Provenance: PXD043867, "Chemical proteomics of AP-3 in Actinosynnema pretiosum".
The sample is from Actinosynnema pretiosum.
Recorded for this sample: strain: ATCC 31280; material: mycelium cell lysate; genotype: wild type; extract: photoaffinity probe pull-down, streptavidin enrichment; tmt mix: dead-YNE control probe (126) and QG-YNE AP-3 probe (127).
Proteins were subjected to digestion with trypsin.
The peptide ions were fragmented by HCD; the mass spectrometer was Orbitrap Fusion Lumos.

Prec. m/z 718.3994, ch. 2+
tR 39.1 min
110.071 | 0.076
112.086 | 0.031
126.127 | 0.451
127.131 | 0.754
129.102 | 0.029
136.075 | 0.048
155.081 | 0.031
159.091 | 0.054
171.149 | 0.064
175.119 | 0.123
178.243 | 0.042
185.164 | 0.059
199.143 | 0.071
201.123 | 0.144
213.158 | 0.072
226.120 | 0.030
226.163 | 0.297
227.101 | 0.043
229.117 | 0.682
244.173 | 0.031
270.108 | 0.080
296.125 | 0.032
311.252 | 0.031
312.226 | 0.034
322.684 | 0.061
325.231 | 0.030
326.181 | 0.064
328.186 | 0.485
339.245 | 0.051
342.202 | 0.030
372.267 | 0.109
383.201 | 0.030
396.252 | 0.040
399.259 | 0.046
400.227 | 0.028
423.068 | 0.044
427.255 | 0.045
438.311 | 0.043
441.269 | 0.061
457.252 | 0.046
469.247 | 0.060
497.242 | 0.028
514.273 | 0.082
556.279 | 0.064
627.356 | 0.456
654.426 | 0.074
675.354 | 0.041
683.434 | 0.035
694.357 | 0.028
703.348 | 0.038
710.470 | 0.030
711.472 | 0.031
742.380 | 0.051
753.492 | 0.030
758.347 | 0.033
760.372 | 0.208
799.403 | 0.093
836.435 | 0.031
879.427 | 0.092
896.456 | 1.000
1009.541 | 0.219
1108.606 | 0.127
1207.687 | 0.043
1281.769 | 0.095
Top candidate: VEVVLPGDLGGGPAR
P(correct): 99%
Modified residues: none
Share of listed intensity explained: 59%
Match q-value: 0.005
Stretches of unproven order: V1-E2, G12-A14
Ions assigned:
112.086 imm. R-NH3
155.081 int PG
171.149 int VV-CO
175.119 y1
185.164 int VL-CO
199.143 int VV
201.123 a2
213.158 int VL
226.120 int GPA
229.117 b2
270.108 int PGD
312.226 int VVL
326.181 y3-NH3
328.186 b3
383.201 y4-NH3
399.259 a4
400.227 y4
427.255 b4
441.269 int EVVL
457.252 y5
497.242 y6-NH3
514.273 y6
627.356 y7
742.380 y8
799.403 y9
879.427 y10-NH3
896.456 y10
1009.541 y11
1108.606 y12
1207.687 y13